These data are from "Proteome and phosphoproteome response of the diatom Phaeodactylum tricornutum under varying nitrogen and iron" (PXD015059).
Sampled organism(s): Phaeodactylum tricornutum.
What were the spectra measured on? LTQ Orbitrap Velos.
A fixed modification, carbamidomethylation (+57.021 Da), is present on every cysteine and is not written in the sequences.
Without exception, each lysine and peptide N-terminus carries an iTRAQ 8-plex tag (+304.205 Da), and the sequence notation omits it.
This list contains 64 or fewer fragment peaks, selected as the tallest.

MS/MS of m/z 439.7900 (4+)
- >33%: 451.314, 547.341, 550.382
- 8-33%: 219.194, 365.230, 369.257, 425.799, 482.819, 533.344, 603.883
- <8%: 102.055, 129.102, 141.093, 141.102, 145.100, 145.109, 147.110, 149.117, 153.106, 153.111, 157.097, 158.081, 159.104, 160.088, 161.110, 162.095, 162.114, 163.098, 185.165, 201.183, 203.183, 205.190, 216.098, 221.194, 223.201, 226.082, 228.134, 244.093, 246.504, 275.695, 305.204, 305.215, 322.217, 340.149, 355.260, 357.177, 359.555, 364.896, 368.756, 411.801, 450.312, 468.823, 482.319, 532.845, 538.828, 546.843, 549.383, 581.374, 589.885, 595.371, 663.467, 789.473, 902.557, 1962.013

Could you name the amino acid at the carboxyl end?
Lysine, symbol K.

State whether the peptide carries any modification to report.
No reportable modification.

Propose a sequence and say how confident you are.
KINELVK
How sure: 0.99

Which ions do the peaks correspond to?
102.06: Imm-E
216.10: internal NE-CO
226.08: internal NE-H2O
228.13: internal IN
244.09: internal NE
275.70: y2^2
305.22: tag ion
357.18: internal INE
369.26: b1^2
425.80: b2^2
451.31: y1
482.82: b3^2
538.83: b4-NH3^2
547.34: b4^2
550.38: y2
595.37: b5-NH3^2
603.88: b5^2
663.47: y3